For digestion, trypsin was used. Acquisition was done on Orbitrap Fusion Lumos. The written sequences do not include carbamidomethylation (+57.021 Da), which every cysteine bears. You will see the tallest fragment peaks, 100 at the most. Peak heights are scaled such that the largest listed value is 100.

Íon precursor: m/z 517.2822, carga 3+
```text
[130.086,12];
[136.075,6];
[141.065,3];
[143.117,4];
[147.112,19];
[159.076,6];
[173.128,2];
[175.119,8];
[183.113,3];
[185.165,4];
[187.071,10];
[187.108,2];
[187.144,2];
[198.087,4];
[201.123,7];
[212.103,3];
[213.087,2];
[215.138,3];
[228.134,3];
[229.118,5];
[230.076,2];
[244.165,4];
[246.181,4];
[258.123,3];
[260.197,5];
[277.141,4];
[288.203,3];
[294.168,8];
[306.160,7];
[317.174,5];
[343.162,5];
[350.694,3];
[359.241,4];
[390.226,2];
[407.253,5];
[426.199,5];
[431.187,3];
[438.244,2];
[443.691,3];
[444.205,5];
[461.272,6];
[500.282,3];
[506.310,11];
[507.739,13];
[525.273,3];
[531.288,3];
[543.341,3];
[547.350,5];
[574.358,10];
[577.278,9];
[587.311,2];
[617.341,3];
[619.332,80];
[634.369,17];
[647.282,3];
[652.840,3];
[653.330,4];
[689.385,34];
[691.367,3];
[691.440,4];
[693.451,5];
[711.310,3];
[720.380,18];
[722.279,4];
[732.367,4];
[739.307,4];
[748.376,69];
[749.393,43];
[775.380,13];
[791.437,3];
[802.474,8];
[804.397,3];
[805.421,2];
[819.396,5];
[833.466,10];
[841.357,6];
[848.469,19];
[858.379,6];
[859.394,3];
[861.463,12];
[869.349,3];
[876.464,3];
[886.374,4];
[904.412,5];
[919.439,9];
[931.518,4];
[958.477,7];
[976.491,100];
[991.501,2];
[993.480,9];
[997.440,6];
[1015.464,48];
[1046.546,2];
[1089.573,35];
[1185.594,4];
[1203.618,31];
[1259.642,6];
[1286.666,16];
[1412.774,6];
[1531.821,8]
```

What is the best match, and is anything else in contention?
HRLPDEIDLNTVK
Estimated confidence: secure

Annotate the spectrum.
{"130.086": "y1-NH3", "147.112": "y1", "173.128": "int TV-CO", "183.113": "int TV-H2O", "201.123": "int TV", "213.087": "int PD", "228.134": "int LN", "229.118": "int ID", "246.181": "y2", "277.141": "b2-NH3", "294.168": "b2", "343.162": "int DLN", "390.226": "b3-NH3", "407.253": "b3", "461.272": "y4", "574.358": "y5", "619.332": "b5", "652.840": "b11^2+", "689.385": "y6", "720.380": "a6", "748.376": "b6", "802.474": "y7", "833.466": "a7", "861.463": "b7", "931.518": "y8", "958.477": "b8-H2O", "976.491": "b8", "1046.546": "y9", "1089.573": "b9", "1185.594": "b10-H2O", "1203.618": "b10", "1286.666": "b11-H2O", "1412.774": "y12"}
Further peaks fit a co-eluting peptide: GEVDQFALR (2+), giving y1 175.119, b2 187.071, y2 288.203, y3 359.241, y4 506.310, y5 634.369, y6 749.393, y7 848.469